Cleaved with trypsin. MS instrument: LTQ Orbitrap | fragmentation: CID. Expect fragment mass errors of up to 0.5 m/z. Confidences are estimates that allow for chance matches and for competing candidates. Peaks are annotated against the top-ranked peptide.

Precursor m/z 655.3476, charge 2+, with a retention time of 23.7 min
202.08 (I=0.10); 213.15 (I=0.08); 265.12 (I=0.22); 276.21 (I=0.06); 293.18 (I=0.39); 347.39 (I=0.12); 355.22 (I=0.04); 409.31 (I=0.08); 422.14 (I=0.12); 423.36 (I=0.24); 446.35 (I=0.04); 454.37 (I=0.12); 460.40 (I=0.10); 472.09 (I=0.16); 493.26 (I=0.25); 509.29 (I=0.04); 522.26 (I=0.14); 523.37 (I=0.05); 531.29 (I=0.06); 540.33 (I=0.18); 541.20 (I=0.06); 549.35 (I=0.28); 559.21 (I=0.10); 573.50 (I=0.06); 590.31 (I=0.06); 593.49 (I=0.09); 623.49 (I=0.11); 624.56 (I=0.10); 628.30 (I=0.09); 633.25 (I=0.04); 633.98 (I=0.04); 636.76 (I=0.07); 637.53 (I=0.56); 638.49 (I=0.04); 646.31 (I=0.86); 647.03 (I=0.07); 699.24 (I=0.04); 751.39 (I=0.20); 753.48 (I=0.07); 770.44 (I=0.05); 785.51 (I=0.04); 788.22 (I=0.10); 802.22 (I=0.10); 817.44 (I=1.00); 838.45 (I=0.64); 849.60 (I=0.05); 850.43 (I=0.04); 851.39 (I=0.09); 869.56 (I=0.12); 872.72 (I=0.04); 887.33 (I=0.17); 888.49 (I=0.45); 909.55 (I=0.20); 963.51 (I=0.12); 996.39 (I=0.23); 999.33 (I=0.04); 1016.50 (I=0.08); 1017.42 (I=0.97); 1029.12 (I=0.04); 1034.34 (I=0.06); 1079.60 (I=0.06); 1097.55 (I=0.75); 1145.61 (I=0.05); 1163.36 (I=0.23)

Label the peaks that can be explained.
276.21 [y2]; 423.36 [y3]; 522.26 [y4]; 593.49 [y5]; 751.39 [y7]; 838.45 [y8]; 909.55 [y9]; 996.39 [y10]; 1097.55 [y11]; 549.35 [y11++]; 213.15 [b2]; 472.09 [b5]; 559.21 [b6]; 788.22 [b9]; 887.33 [b10]; 1034.34 [b11]; 1163.36 [b12]; 633.25 [y6-NH3]; 1079.60 [y11-H2O]; 540.33 [y11-H2O++]; 454.37 [b5-H2O]; 699.24 [b8-H2O]; 770.44 [b9-H2O]; 869.56 [b10-H2O]; 1016.50 [b11-H2O]; 1145.61 [b12-H2O]; 531.29 [a6]; 646.31 [precursor-H2O++]; 523.37 [y4 isotope]

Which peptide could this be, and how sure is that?
LVTSASTGAVFEK - good